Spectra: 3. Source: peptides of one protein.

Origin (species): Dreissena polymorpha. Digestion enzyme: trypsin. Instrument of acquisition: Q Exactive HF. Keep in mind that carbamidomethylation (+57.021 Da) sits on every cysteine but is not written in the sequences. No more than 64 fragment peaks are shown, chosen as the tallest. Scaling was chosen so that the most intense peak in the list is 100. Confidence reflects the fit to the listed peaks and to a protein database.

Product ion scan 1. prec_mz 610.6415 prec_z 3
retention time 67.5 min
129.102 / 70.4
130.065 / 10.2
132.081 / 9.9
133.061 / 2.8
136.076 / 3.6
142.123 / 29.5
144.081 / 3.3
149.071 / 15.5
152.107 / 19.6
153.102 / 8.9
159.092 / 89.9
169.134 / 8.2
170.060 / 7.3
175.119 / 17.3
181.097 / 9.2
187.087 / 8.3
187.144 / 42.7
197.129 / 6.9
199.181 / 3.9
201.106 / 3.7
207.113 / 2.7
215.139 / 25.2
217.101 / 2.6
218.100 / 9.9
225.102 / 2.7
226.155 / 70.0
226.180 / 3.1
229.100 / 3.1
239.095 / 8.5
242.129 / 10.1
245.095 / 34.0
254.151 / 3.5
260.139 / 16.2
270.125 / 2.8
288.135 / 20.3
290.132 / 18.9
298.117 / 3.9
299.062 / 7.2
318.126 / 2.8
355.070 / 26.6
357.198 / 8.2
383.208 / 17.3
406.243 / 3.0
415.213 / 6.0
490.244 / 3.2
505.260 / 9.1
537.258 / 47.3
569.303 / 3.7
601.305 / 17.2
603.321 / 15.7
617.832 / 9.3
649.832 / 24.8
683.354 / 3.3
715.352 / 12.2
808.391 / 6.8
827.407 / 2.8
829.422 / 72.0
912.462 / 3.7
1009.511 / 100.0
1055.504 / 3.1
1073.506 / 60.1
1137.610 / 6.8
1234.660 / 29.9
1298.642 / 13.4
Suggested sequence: LTWMPKPM[Oxidation]PELWER
Estimated probability: 99%
Peaks accounted for: y1+ = 175.12, y3+ = 490.24, y4+ = 603.32, y6+ = 829.42, y6++ = 415.21, y8+ = 1073.51, y8++ = 537.26, y9++ = 601.31, y10++ = 649.83, y11++ = 715.35, y12++ = 808.39, b2+ = 215.14, y7-CH4SO+ = 912.46, y8-CH4SO+ = 1009.51, y8-H2O+ = 1055.50, y8-CH4SO++ = 505.26, y9-CH4SO+ = 1137.61, y9-CH4SO++ = 569.30, y10-CH4SO+ = 1234.66, y10-CH4SO++ = 617.83, y11-CH4SO++ = 683.35, b2-H2O+ = 197.13, b3-H2O+ = 383.21, a2+ = 187.14, int(MP-CO) = 201.11, int(PM[Oxidation]-CO) = 217.10, int(PK) = 226.16, int(MP) = 229.10, int(PM[Oxidation]) = 245.10, int(TW-CO) = 260.14, int(TW-H2O) = 270.13, int(TW) = 288.14, int(WM-CO) = 290.13, int(WM) = 318.13, int(MPK) = 357.20, W immonium = 159.09

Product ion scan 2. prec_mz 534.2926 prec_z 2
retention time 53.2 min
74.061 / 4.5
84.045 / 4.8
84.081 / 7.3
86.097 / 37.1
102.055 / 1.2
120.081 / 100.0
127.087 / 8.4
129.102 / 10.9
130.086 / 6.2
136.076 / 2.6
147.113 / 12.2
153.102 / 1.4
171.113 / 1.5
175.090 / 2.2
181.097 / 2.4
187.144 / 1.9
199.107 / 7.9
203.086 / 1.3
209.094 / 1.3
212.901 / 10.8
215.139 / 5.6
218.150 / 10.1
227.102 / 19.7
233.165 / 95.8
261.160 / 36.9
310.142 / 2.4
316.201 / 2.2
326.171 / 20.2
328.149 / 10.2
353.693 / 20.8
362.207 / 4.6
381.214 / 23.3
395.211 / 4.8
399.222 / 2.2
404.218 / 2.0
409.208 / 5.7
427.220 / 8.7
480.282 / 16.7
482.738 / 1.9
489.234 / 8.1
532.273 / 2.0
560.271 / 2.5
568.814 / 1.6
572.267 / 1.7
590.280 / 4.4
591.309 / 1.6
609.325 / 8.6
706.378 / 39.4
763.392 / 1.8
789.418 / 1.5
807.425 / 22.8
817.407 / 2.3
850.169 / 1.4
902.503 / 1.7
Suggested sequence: FLTPEVYAK
Estimated probability: 99%
Peaks accounted for: y1+ = 147.11, y2+ = 218.15, y3+ = 381.21, y4+ = 480.28, y5+ = 609.33, y6+ = 706.38, y6++ = 353.69, y7+ = 807.43, y7++ = 404.22, b2+ = 261.16, b3+ = 362.21, y1-H2O+ = 129.10, y1-NH3+ = 130.09, y5-H2O+ = 591.31, y7-H2O+ = 789.42, y7-H2O++ = 395.21, y8-H2O+ = 902.50, a2+ = 233.17, int(TP-CO) = 171.11, int(TP-H2O) = 181.10, int(LT-CO) = 187.14, int(TP) = 199.11, int(PE-H2O) = 209.09, int(LT) = 215.14, int(PE) = 227.10, int(TPE-H2O) = 310.14, int(PEV) = 326.17, int(TPE) = 328.15, int(TPEV) = 427.22, int(PEVY) = 489.23, int(PEVYA) = 560.27, T immonium = 74.06, E-H2O immonium = 84.05, K-NH3 immonium = 84.08, L/I immonium = 86.10, E immonium = 102.06, F immonium = 120.08, Y immonium = 136.08

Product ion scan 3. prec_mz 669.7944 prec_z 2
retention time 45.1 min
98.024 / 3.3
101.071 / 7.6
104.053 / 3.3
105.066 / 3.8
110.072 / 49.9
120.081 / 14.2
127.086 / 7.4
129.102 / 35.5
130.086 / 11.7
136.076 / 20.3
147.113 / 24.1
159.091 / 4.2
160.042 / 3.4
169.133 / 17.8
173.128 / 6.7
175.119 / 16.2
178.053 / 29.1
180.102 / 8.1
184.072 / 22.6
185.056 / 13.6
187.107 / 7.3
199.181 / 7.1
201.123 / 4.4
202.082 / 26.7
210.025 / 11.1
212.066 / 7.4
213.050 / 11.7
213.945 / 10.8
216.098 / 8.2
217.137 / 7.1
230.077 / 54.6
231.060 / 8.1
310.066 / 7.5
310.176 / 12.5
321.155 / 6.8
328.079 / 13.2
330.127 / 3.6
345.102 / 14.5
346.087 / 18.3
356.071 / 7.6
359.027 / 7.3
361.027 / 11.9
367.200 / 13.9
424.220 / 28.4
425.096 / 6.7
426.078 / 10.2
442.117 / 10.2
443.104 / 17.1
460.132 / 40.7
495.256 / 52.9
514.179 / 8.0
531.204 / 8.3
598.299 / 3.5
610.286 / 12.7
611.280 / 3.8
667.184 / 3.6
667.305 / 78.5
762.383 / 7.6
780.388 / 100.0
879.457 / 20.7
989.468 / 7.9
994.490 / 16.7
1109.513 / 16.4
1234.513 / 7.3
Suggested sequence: NDDDVLGDAGGYK
Estimated probability: 99%
Peaks accounted for: y1+ = 147.11, y2+ = 310.18, y3+ = 367.20, y4+ = 424.22, y5+ = 495.26, y6+ = 610.29, y7+ = 667.31, y8+ = 780.39, y9+ = 879.46, y10+ = 994.49, y11+ = 1109.51, b2+ = 230.08, b3+ = 345.10, b4+ = 460.13, y1-H2O+ = 129.10, y1-NH3+ = 130.09, y8-H2O+ = 762.38, b2-H2O+ = 212.07, b2-NH3+ = 213.05, b3-NH3+ = 328.08, b4-H2O+ = 442.12, b4-NH3+ = 443.10, a2+ = 202.08, int(DD) = 231.06, int(DDV) = 330.13, int(DDD) = 346.09, Y immonium = 136.08

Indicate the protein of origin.
Arginine kinase (DPMN_045310, A0A9D4I1A3).

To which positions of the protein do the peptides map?
LTWMPKPMPELWER (409-422), FLTPEVYAK (435-443), NDDDVLGDAGGYK (596-608).

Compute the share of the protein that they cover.
They cover 5% of the protein, 36 of its 765 residues.